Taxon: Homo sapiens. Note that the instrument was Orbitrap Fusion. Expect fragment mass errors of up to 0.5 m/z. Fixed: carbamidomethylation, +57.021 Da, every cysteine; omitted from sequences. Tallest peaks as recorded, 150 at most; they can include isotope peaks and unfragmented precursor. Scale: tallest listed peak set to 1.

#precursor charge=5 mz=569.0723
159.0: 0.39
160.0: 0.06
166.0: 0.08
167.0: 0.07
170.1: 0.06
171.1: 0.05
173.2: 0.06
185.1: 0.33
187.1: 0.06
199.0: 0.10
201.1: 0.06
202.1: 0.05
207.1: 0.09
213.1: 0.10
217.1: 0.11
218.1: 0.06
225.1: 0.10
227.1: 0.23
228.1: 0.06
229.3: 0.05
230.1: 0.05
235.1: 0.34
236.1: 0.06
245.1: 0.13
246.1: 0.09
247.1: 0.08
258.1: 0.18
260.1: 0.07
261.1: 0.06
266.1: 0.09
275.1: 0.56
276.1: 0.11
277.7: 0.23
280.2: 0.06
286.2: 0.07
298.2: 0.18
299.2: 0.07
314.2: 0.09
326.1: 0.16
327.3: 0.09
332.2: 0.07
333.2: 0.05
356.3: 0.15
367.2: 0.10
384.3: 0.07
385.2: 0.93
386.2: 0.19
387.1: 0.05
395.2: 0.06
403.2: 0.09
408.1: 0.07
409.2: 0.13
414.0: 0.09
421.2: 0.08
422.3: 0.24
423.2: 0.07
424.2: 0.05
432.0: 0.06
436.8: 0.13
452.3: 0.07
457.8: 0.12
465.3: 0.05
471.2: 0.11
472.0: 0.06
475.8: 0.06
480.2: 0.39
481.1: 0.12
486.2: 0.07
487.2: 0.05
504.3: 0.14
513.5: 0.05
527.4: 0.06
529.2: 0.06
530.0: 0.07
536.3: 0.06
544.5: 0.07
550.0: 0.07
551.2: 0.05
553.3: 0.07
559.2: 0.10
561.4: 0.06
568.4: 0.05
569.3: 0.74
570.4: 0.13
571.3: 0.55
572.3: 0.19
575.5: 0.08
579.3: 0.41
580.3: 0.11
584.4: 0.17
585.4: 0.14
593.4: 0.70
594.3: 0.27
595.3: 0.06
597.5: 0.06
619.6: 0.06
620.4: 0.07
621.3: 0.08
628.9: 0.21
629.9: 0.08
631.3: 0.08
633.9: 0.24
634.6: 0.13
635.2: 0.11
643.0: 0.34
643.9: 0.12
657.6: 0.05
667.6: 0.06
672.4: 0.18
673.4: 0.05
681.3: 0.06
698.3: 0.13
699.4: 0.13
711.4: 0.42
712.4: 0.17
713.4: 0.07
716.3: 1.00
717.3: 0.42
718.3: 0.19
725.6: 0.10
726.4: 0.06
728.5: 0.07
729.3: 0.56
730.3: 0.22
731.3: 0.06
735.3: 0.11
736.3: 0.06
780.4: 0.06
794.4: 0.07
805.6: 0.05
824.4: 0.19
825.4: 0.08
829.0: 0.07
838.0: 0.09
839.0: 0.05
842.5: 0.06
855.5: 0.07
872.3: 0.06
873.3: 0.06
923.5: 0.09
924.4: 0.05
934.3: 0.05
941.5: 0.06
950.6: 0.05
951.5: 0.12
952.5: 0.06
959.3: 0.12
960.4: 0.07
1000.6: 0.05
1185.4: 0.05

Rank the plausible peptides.
HHQTPDPHQEENHSPEVIGTWSLR(+10)
Est. probability: 0.99

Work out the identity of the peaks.
m/z 159.0: W immonium
m/z 185.1: y1
m/z 275.1: b2
m/z 280.2: y2-H2O
m/z 298.2: y2
m/z 367.2: y3-H2O
m/z 385.2: y3
m/z 403.2: b3
m/z 471.2: y8++
m/z 486.2: b4-H2O
m/z 504.3: b4
m/z 571.3: y4
m/z 572.3: y4 isotope
m/z 584.4: y10++
m/z 672.4: y5
m/z 673.4: y5 isotope
m/z 698.3: b6-H2O
m/z 711.4: y6-H2O
m/z 716.3: b6
m/z 717.3: b6 isotope
m/z 729.3: y6
m/z 730.3: y6 isotope
m/z 794.4: b13++
m/z 824.4: y7-H2O
m/z 838.0: b14++
m/z 842.5: y7
m/z 923.5: y8-H2O
m/z 924.4: y8-H2O isotope
m/z 941.5: y8

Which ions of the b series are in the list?
b2, b3, b4, b6, b13 and b14.

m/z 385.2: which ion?
m/z 385.2 = y3; the last 3 residues (SLR), charge 1+.

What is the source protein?
Hemogen (HEMGN, Q9BXL5), residues 12 to 35.

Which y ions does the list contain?
y1, y2, y3, y4, y5, y6, y7, y8 and y10.